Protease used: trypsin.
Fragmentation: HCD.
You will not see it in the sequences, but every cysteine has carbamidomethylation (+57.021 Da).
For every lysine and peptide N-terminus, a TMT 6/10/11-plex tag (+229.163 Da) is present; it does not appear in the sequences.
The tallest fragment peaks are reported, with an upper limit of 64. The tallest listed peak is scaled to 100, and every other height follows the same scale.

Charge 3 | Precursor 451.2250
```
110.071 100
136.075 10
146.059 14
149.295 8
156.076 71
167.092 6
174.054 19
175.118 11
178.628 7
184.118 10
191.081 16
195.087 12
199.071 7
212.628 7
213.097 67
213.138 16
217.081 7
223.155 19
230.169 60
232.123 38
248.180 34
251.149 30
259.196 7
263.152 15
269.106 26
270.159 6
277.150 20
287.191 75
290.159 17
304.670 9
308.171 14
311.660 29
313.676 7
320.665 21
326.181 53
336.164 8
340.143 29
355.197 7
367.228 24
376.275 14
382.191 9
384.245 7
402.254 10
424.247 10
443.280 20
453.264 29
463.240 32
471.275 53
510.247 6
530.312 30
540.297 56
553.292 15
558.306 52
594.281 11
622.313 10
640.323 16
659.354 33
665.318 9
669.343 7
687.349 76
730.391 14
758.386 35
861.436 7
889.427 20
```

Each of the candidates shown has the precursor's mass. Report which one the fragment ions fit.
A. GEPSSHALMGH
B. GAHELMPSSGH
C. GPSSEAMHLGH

C, peptide GPSSEAMHLGH. Ion types: b and y; matched: 5 for A, 3 for B and 14 for C.

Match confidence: confident
Peaks accounted for:
m/z 156.076: y1
m/z 213.097: y2
m/z 326.181: y3
m/z 463.240: y4
m/z 232.123: y4^2+
m/z 594.281: y5
m/z 665.318: y6
m/z 287.191: b1
m/z 384.245: b2
m/z 471.275: b3
m/z 558.306: b4
m/z 687.349: b5
m/z 758.386: b6
m/z 889.427: b7
m/z 195.087: y2-18
m/z 308.171: y3-18
m/z 453.264: b3-18
m/z 540.297: b4-18
m/z 669.343: b5-18
m/z 259.196: a1
m/z 443.280: a3
m/z 530.312: a4
m/z 659.354: a5
m/z 730.391: a6
m/z 861.436: a7
m/z 199.071: internal SE-18
m/z 217.081: internal SE
m/z 223.155: internal HL-28
m/z 251.149: internal HL
m/z 269.106: internal MH
m/z 340.143: internal AMH
m/z 382.191: internal MHL
m/z 110.071: immonium H
m/z 230.169: tag ion